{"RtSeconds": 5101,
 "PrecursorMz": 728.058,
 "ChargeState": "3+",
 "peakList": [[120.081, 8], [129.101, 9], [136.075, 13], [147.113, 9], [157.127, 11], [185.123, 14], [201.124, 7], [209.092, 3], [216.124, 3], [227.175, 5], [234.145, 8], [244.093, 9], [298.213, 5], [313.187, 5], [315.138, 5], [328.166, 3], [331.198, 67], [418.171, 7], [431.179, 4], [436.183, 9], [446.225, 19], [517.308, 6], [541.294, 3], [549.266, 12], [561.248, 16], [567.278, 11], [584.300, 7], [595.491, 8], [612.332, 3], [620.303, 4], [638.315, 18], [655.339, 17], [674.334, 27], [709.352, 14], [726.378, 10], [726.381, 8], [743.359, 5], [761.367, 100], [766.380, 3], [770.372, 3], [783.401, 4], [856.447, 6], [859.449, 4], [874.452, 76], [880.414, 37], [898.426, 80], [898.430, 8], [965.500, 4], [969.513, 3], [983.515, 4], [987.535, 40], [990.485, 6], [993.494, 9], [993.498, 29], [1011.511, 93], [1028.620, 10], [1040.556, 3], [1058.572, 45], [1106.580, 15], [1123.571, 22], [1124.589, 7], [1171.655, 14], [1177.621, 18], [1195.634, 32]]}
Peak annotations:
  129.10 y1-H2O
  147.11 y1
  201.12 internal LS
  209.09 b2-NH3
  227.18 internal IL
  234.15 y2
  244.09 internal AGD
  298.21 internal ILA
  313.19 y3-H2O
  331.20 y3
  431.18 internal SLDD
  446.23 y4
  561.25 y5
  567.28 b6-NH3
  584.30 b6
  638.32 b7-NH3
  655.34 b7
  674.33 y6
  709.35 b8-NH3
  726.38 b8
  743.36 y7-H2O
  761.37 y7
  766.38 b9-NH3
  783.40 b9
  856.45 y8-H2O
  874.45 y8
  880.41 b10-H2O
  898.43 b10
  983.52 a11
  987.54 y9
  993.50 b11-H2O
  1011.51 b11
  1040.56 y10-H2O
  1058.57 y10
  1106.58 b12-H2O
  1124.59 b12
  1171.66 y11
  1177.62 b13-H2O
  1195.63 b13
Candidates, best first:
1. QPGSTLAAGDILAILSLDDPSK (0.99)
PTMs: none | Elemental formula: C95H160N24O34 | Monoisotopic mass: 2181.1529 Da | Bonds covered: 16 of 21 | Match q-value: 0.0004 | Measured neutral mass: 2181.152 Da | Residues the ladder does not order: Q1-L6

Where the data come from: The peptides result from digestion with trypsin.